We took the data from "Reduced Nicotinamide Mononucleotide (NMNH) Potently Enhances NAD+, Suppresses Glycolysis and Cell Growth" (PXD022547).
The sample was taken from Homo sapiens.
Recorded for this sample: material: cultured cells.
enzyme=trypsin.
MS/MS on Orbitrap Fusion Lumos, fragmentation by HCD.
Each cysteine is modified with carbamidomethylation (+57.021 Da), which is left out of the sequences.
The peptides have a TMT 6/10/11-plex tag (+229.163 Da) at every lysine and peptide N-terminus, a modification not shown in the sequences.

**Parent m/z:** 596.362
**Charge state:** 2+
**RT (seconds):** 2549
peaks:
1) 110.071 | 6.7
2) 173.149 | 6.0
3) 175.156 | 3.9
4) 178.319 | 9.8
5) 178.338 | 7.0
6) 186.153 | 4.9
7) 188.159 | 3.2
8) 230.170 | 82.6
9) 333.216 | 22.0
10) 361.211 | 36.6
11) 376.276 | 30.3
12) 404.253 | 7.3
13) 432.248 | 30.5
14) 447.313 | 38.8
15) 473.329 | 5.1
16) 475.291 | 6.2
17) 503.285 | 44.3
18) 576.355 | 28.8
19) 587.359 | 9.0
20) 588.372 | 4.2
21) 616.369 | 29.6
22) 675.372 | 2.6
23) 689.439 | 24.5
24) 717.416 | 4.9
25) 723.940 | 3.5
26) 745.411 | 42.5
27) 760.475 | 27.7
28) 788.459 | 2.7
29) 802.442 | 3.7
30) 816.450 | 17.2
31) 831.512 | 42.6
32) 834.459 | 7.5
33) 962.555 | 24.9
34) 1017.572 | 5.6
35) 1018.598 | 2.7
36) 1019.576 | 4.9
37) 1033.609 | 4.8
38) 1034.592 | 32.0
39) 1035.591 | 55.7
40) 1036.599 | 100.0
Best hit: MAALEAK
Confidence: almost certain, 99%
Modifications: only the fixed ones
Molecular formula: C47[13C]8H96N10[15N]2O14S
Share of listed intensity explained: 64%
Bonds covered: 6 of 6
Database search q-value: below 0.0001
Precursor neutral mass: 1190.709 Da
Residues the ladder does not order: none
Fragment ions:
m/z 230.170: tag ion
m/z 333.216: a1
m/z 361.211: b1
m/z 376.276: y1
m/z 404.253: a2
m/z 432.248: b2
m/z 447.313: y2
m/z 475.291: a3
m/z 503.285: b3
m/z 576.355: y3
m/z 587.359: parent-H2O^2
m/z 588.372: a4
m/z 616.369: b4
m/z 689.439: y4
m/z 717.416: a5
m/z 745.411: b5
m/z 760.475: y5
m/z 788.459: a6
m/z 816.450: b6
m/z 831.512: y6